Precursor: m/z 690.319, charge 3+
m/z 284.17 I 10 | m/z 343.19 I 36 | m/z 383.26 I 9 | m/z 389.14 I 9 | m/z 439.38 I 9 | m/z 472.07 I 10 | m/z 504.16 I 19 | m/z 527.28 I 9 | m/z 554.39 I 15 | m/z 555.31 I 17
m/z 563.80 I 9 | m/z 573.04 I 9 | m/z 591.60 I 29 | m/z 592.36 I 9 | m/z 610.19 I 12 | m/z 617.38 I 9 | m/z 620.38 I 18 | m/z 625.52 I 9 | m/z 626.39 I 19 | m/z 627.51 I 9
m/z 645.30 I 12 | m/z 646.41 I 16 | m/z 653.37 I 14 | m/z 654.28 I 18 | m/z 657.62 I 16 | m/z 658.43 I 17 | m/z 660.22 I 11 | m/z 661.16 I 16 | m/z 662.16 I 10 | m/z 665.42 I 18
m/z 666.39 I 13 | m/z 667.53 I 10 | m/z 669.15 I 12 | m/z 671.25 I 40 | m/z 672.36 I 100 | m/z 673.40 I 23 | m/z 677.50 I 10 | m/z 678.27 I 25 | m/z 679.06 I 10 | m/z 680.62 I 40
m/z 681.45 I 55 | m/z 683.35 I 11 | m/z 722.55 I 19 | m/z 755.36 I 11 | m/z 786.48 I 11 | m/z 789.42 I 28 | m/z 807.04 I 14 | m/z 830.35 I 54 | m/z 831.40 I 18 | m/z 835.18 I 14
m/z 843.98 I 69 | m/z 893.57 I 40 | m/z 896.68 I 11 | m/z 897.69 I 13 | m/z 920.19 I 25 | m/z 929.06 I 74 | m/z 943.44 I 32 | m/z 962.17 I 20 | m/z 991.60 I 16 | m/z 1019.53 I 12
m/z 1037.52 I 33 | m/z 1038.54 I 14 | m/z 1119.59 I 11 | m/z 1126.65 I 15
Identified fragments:
m/z 439.38: y3
m/z 554.39: y4
m/z 683.35: y5
m/z 830.35: y6
m/z 943.44: y7
m/z 722.55: y11 2+
m/z 786.48: y12 2+
m/z 843.98: y13 2+
m/z 893.57: y14 2+
m/z 929.06: y15 2+
m/z 284.17: b3
m/z 383.26: b4
m/z 626.39: b6
m/z 755.36: b7
m/z 1126.65: b10
m/z 563.80: b10 2+
m/z 620.38: b11 2+
m/z 897.69: b15 2+
m/z 962.17: b16 2+
m/z 627.51: b6 M+1
m/z 831.40: y6 M+1
Sequences that fit:
  VLAVN[Deamidated]QENEQLM[Oxidation]EDYEK (medium)
  VLAVNQ[Deamidated]ENEQLM[Oxidation]EDYEK (very low)
The doubt is over which residue is modified.
Source protein: Alpha-actinin-1 (ACTN1, P12814); Position in protein: 265-281; Protein's organism: Homo sapiens; Measured neutral mass: 2067.935 Da

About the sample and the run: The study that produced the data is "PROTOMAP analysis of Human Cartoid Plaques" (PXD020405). Source organism: Homo sapiens. 100 µg protein extract separated on 10% SDS-PAGE; each lane cut into 22 bands, in-gel trypsin digestion; label-free LC-MS/MS on LTQ or LTQ Orbitrap Velos. Sample conditions: material: carotid atherosclerotic plaque tissue; clinical group: carotid atherosclerosis; method: SDS-PAGE in-gel tryptic digest, label-free LC-MS/MS; fraction: gel band 5. Protease for the digest: trypsin. Fragmentation technique: CID. MS2 resolution: low (0.5 m/z tolerance).